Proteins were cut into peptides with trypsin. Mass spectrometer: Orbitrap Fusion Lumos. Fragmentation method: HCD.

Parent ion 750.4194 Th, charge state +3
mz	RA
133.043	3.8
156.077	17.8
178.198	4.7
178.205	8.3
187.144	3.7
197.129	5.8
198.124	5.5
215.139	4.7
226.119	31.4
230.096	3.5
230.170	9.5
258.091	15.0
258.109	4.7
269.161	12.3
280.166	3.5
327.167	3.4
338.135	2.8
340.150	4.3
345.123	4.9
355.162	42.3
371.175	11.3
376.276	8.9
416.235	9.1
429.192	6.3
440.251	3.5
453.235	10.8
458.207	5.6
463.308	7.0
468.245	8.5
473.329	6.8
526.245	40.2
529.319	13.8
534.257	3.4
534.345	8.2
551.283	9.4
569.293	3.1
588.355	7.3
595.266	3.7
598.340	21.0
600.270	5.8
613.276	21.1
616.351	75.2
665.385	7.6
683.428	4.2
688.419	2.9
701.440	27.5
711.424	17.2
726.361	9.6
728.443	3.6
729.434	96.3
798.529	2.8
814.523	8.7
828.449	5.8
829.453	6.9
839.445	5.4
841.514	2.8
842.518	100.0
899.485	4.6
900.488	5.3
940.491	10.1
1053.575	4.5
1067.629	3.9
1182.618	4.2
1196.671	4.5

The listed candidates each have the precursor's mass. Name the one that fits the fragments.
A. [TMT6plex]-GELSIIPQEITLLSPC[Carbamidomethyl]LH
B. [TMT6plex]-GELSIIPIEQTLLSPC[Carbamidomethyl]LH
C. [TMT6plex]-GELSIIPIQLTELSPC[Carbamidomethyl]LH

A ([TMT6plex]-GELSIIPQEITLLSPC[Carbamidomethyl]LH). Matched b and y ions: 17 for A, 13 for B and 11 for C.

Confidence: 0.99
Ion assignments: b6+ (842.518); b5+ (729.434); b4+ (616.351); PQE internal (355.162); y4+ (526.245); PQ internal (226.119); a5+ (701.440); y5+ (613.276); b4-H2O+ (598.340); y1+ (156.077); b5-H2O+ (711.424); PC[Carbamidomethyl] internal (258.091); b3+ (529.319); y2+ (269.161); PC[Carbamidomethyl]L internal (371.175); y8+ (940.491); y6+ (726.361); intact tag (230.170); b2+ (416.235); a6+ (814.523); IPQE internal (468.245); a4+ (588.355); y3+ (429.192); IT-H2O internal (197.129); LSPC[Carbamidomethyl] internal (458.207); PQ-CO internal (198.124); y7+ (839.445); SPC[Carbamidomethyl] internal (345.123); QE internal (258.109); IT internal (215.139); y9+ (1053.575); b9+ (1196.671); y10+ (1182.618); b8+ (1067.629); immonium C(cam) (133.043); y5-H2O+ (595.266); IT-CO internal (187.144); PC[Carbamidomethyl]-CO internal (230.096); PQEIT internal (569.293)